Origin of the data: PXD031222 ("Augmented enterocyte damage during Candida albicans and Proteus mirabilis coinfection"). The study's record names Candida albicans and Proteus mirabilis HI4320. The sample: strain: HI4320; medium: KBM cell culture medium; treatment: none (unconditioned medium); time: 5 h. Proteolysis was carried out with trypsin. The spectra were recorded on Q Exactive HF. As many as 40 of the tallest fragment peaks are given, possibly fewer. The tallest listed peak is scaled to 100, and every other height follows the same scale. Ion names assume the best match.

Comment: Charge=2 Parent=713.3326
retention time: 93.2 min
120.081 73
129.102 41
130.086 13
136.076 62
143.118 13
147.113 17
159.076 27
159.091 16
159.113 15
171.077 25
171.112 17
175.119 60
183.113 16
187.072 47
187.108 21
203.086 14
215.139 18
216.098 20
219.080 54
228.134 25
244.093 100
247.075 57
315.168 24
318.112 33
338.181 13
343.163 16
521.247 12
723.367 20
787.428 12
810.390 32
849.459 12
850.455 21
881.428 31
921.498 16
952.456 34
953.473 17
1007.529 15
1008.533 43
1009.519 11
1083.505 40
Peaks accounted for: 244.093 = b3; 136.076 = Y immonium; 175.119 = y1; 187.072 = b2; 1083.505 = y9; 952.456 = y8; 810.390 = y6; 881.428 = y7; 159.076 = a2; 228.134 = internal AGV; 315.168 = a4; 216.098 = a3; 159.091 = W immonium; 343.163 = b4; 203.086 = internal MA; 338.181 = y2
Peptide call: DAGVMAASWAQYR (prob. 99%)
Mods: none | Chemical formula: C62H92N18O19S | Share of listed intensity explained: 49% | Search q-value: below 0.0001 | Protein: Phosphoenolpyruvate carboxylase (ppc, B4F183) | Residues: 546-558